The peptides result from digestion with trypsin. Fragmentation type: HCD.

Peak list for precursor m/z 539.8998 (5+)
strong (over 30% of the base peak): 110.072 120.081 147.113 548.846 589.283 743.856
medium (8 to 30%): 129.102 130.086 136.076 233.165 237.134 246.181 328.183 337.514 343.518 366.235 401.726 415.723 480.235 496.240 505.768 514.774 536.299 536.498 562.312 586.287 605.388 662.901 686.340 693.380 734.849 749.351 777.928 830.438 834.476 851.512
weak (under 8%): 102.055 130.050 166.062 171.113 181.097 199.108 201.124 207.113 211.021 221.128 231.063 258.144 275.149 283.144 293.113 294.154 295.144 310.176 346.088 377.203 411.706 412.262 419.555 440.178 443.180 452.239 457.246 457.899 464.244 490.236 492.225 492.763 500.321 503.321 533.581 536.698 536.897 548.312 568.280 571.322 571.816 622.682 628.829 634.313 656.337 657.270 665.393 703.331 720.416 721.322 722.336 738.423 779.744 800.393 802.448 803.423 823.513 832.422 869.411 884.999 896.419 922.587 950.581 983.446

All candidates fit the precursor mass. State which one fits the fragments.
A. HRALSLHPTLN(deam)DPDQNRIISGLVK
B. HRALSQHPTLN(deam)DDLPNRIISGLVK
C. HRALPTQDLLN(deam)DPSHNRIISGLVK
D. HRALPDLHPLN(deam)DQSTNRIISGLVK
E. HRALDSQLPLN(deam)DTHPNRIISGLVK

HRALSQHPTLN(deam)DDLPNRIISGLVK, option B. Matched b and y ions per candidate: 6 for A, 29 for B, 6 for C, 6 for D and 9 for E.

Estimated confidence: secure
What each peak is:
110.072: immonium H
129.102: y1-H2O
130.086: y1-NH3
147.113: y1
171.113: int(GL)
181.097: int(PT-H2O)
199.108: int(PT)
201.124: int(LS)
231.063: int(N(deam)D)
246.181: y2
258.144: int(ISG)
343.518: b9^3+
346.088: int(N(deam)DD)
366.235: y10^3+
415.723: b7^2+
419.555: b11^3+
457.899: b12^3+
464.244: b8^2+
496.240: b13^3+
500.321: y9^2+
503.321: y5
505.768: b9-H2O^2+
514.774: b9^2+
536.299: p-H2O^5+
536.498: p-NH3^5+
536.698: p-NH3^5+ isotope
536.897: p-NH3^5+ 2nd isotope
548.846: y10^2+
562.312: b10-H2O^2+
571.322: b10^2+
605.388: y11^2+
622.682: y17^3+
628.829: b11^2+
656.337: b17^3+
657.270: int(PTLN(deam)DD)
662.901: y12^2+
686.340: b12^2+
693.380: b6
720.416: y13^2+
734.849: b13-H2O^2+
743.856: b13^2+
777.928: y14^2+
779.744: b21^3+
800.393: b14^2+
802.448: a7
830.438: b7
834.476: y15^2+
884.999: y16^2+